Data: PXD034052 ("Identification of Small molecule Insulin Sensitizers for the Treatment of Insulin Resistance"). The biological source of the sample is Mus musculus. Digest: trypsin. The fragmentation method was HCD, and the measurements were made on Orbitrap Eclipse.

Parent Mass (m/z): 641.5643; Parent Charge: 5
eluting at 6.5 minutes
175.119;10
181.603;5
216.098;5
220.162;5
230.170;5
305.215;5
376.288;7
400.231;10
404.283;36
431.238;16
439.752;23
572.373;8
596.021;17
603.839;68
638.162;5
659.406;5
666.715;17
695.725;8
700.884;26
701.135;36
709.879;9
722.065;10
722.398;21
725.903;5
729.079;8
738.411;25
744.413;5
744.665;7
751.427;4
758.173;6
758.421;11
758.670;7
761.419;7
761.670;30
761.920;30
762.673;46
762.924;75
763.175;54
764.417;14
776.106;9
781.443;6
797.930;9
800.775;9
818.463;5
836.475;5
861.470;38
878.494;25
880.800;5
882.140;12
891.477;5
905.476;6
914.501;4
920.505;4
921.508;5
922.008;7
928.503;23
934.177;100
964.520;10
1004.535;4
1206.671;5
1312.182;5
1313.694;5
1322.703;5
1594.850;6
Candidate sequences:
1. [TMTpro]-VPASQPRPESK[TMTpro]PDSQIPPQRPQR	confident
Mods: a TMTpro tag on the N-terminus and a TMTpro tag on K11
Formula: C127[13C]14H233N39[15N]4O41
Theoretical neutral mass: 3202.7820 Da
Explained intensity: 50%
Species: Mus musculus
Stretches of unproven order: P2-A3, Q5-R7, P8-K11, P12-D13, P18-R20, P21-Q22
Assigned peaks:
y1: 175.12
y3: 400.23
y6: 781.44
y7: 878.49
y7(2+): 439.75
y10: 1206.67
y10(2+): 603.84
y12(2+): 709.88
y16(3+): 722.07
y22(3+): 934.18
b1: 404.28
b3: 572.37
b4: 659.41
b11(3+): 596.02
b13(3+): 666.72
b14(3+): 695.73
b15(3+): 738.41
b16(3+): 776.11
y6-NH3: 764.42
y7-NH3: 861.47
y7-NH3(2+): 431.24
a1: 376.29
precursor-NH3(5+): 638.16
SQ internal: 216.10
tag ion: 305.22
y16(3+) iso1: 722.40